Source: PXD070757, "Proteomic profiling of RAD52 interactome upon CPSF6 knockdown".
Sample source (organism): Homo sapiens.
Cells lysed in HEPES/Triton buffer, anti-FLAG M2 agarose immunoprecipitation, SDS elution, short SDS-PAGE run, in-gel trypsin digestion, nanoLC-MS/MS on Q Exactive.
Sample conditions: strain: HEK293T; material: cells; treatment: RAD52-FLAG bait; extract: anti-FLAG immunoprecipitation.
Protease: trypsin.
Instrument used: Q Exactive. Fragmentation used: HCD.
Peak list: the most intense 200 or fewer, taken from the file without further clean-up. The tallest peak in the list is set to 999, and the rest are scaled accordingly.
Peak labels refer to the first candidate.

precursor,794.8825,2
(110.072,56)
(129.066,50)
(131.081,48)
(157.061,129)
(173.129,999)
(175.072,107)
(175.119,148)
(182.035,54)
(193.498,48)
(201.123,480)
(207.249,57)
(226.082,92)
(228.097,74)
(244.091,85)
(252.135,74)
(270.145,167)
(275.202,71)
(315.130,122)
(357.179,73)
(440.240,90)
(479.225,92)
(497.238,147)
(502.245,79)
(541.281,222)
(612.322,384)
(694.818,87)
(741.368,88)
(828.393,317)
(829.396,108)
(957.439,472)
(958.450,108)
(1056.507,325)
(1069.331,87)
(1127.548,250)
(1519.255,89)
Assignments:
y1 +R 175.119
y3 +HQ 440.240
y4 +T 541.281
y5 +A 612.322
y6 +E 741.368
y7 +S 828.393
y8 +E 957.439
y8++ 479.225
y9 +V 1056.507
y10 +A 1127.548
y13++ +SSS 694.818
b2 +SL 201.123
b3-H2O 270.145
b4-H2O 357.179
a2 173.129
internal-SS-H2O 157.061
internal-SS 175.072
imm H 110.072
y7 isotope 829.396
y8 isotope 958.450
Best hit: SLSSSAVESEATHQR, 99%
Mods: none
Molecular formula: C63H105N21O27
Matched intensity: 80%
Source protein: DNA repair protein RAD52 homolog (RAD52, P43351)
Position in protein: 243-257
Measured neutral mass: 1587.750 Da
Order not shown by the fragments: S1-L2, H13-Q14